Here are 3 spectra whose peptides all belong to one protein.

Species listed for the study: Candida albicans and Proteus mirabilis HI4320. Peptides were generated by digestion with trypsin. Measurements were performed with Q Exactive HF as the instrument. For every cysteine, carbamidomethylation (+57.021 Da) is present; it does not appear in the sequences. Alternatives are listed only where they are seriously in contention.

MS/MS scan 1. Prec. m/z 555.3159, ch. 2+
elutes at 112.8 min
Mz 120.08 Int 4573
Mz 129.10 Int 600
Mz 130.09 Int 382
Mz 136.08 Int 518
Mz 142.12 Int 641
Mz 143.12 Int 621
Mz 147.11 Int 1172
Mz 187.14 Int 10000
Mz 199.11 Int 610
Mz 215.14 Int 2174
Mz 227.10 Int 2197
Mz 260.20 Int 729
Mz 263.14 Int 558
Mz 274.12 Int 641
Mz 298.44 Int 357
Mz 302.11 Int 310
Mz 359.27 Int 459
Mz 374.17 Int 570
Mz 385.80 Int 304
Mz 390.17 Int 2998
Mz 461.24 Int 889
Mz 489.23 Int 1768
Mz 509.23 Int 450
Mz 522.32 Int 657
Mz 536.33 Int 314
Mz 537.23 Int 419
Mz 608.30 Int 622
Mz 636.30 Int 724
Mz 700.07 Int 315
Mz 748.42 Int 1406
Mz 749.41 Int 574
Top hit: TLFPEYVIK
Probability: 99%
Ion assignments: {"immonium F": 120.08, "y1-H2O+": 129.10, "y1-NH3+": 130.09, "immonium Y": 136.08, "y1+": 147.11, "a2+": 187.14, "int(PE-CO)": 199.11, "b2+": 215.14, "int(PE)": 227.10, "y2+": 260.20, "int(YV)": 263.14, "y3+": 359.27, "int(FPE)": 374.17, "int(PEY)": 390.17, "int(PEYV)": 489.23, "y4+": 522.32, "int(FPEY)": 537.23, "y6+": 748.42}

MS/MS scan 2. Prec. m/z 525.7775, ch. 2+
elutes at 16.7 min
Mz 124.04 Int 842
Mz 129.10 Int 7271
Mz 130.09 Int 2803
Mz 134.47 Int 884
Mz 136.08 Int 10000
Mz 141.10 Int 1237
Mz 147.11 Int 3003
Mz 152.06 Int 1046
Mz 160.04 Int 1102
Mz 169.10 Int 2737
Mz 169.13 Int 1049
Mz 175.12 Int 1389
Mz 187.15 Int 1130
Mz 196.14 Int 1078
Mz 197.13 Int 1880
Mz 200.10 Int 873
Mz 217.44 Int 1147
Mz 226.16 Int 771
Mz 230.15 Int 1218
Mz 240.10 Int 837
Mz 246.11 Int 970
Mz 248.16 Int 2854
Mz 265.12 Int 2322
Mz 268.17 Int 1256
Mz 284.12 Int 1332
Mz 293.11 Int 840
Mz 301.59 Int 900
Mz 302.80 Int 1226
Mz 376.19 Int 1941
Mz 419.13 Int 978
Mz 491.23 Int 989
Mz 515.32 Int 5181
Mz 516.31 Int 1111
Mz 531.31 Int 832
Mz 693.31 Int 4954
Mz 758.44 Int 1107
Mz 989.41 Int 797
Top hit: YEKDPAVTK
Probability: 98%
Ion assignments: {"y1-H2O+": 129.10, "y1-NH3+": 130.09, "immonium Y": 136.08, "int(PA-CO)": 141.10, "y1+": 147.11, "int(PA)": 169.10, "y2-H2O+": 230.15, "y2+": 248.16, "a2+": 265.12, "int(PAV)": 268.17, "int(DPA)": 284.12, "b2+": 293.11, "y5+": 515.32, "y7+": 758.44}

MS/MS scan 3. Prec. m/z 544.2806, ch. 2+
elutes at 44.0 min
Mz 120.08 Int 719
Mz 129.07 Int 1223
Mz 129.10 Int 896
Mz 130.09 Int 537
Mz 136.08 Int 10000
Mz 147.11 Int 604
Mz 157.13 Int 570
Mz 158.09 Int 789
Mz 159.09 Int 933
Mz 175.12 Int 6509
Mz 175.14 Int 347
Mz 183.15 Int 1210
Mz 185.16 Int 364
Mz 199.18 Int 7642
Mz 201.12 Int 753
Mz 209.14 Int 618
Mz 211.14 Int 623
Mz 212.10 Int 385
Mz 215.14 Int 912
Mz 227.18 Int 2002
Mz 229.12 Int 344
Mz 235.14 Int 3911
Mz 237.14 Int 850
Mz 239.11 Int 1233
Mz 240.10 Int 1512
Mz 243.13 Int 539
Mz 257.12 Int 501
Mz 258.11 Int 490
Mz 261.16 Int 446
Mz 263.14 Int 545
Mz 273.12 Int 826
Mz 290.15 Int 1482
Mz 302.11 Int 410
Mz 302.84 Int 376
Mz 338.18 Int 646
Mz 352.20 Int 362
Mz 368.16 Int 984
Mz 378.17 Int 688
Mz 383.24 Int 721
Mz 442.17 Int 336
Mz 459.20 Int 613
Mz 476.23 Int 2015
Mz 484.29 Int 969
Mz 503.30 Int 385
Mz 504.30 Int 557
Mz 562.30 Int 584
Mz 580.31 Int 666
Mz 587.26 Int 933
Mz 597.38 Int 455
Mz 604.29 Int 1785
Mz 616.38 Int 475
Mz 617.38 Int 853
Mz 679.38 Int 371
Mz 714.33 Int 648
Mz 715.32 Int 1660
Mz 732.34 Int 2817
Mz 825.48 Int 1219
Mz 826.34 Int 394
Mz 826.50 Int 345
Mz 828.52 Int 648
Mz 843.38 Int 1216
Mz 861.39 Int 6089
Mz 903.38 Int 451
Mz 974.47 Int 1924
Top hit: LLEQQWDR
Probability: 99%
Ion assignments: {"y1-NH3+": 158.09, "immonium W": 159.09, "y1+": 175.12, "a2+": 199.18, "int(LE-CO)": 215.14, "b2+": 227.18, "int(EQ-H2O)": 240.10, "int(LE)": 243.13, "int(QQ)": 257.12, "int(EQ)": 258.11, "y2-NH3+": 273.12, "y2+": 290.15, "int(WD)": 302.11, "y3-NH3+": 459.20, "y3+": 476.23, "y4-NH3+": 587.26, "y4+": 604.29, "y5-H2O+": 714.33, "y5-NH3+": 715.32, "y5+": 732.34, "y6-H2O+": 843.38, "y6+": 861.39, "y7+": 974.47}

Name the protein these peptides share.
Secreted 5'-nucleotidase (PMI0047, B4F2Y3, Proteus mirabilis).

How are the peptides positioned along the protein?
TLFPEYVIK (162-170), YEKDPAVTK (323-331), LLEQQWDR (434-441).

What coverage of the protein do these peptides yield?
The covered part amounts to 26 of 540 residues (5%).